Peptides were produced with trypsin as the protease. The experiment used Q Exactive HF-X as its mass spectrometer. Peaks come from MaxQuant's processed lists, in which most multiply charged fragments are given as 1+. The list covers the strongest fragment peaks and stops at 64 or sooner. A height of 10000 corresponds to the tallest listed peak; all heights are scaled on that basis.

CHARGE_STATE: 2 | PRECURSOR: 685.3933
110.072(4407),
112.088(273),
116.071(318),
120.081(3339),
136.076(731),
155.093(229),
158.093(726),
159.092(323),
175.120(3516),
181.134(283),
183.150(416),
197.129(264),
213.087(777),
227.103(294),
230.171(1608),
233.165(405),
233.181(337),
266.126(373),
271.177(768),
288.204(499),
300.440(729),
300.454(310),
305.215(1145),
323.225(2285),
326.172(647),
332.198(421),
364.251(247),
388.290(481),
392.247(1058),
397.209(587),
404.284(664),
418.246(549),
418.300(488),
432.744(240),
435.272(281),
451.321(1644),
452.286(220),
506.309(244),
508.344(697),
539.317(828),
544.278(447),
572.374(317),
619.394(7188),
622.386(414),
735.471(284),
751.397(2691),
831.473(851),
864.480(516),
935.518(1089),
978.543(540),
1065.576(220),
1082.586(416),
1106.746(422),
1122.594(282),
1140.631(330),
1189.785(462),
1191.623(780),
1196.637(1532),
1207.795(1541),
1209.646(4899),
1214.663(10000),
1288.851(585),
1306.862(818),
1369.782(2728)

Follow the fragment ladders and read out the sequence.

The precursor, m/z 685.3933 with charge state 2+, has neutral mass 1368.772 Da.

Stepping through the y ions from the C-terminus, beginning from water plus a proton (19.018):
y1 175.120: +156.102 = R
y2 288.204: +113.084 = L/I
y3 435.272: +147.068 = F
y4 506.309: +71.037 = A
y5 619.394: +113.085 = L/I
y7 831.473: +212.079 = possibly D + P (order not shown)
y8 978.543: +147.070 = F
What is left from the last y ion to MH+: 391.24 = S with the terminal +304.21

The b series goes from the N-terminus, and its starting value is a proton (1.007):
b1 392.247: +391.240 = S with the terminal +304.21
b2 539.317: +147.070 = F
b4 751.397: +212.080 = possibly D + P (order not shown)
b5 864.480: +113.083 = L/I
b6 935.518: +71.038 = A
b7 1082.586: +147.068 = F
Going from the last b ion to the whole peptide (MH+ minus water): 269.18 = possibly L/I + R (order not shown)

Reading, N- to C-terminus: [TMTpro]-SF[212.080]LAFLR (unresolved stretches are given as masses). Each L may be isoleucine.

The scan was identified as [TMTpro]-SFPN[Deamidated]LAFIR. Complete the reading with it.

The gap of 212.080 is PN[Deamidated], calculated 212.080.
Calculated mass 1368.773 Da; observed 1368.772 Da.

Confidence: firm, 99%
Matched peaks:
| m/z | ion |
|---|---|
| 175.120 | y1+ |
| 288.204 | y2+ |
| 435.272 | y3+ |
| 506.309 | y4+ |
| 619.394 | y5+ |
| 831.473 | y7+ |
| 978.543 | y8+ |
| 392.247 | b1+ |
| 539.317 | b2+ |
| 751.397 | b4+ |
| 864.480 | b5+ |
| 935.518 | b6+ |
| 1082.586 | b7+ |
| 158.093 | y1-NH3+ |
| 271.177 | y2-NH3+ |
| 418.246 | y3-NH3+ |
| 364.251 | a1+ |
| 1369.782 | parent+ |
| 326.172 | internal-PN[Deamidated]L |
| 332.198 | internal-LAF |
| 397.209 | internal-PN[Deamidated]LA |
| 544.278 | internal-PN[Deamidated]LAF |
| 112.088 | imm(R-NH3) |
| 120.081 | imm(F) |
| 305.215 | tag ion |